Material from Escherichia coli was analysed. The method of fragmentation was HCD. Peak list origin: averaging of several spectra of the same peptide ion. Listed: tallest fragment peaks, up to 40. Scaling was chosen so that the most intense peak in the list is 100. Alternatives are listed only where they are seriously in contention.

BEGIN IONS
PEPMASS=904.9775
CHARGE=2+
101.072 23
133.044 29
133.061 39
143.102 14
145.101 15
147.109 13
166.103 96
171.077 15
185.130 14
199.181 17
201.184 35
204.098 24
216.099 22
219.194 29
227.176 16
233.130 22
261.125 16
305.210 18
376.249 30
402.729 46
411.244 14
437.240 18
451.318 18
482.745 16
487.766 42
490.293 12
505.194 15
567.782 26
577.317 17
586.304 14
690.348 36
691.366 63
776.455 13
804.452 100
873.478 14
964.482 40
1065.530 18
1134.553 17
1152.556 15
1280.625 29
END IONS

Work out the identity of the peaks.
101.072 [Imm-Q] | 133.044 [Imm-C(cam)] | 133.061 [y1] | 204.098 [y2] | 305.210 [tag ion] | 376.249 [b1] | 490.293 [b2] | 577.317 [b3] | 691.366 [b4] | 776.455 [a5] | 804.452 [b5] | 964.482 [b6] | 1065.530 [b7] | 1134.553 [b8-H2O] | 1152.556 [b8] | 1280.625 [b9]

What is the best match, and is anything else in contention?
1. [iTRAQ8plex]-ANSNIC[Carbamidomethyl]TSQVLLAN, probability 0.99

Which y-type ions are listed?
y1 and y2.

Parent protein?
Glycine dehydrogenase (decarboxylating) (gcvP, P33195), residues 330 to 343.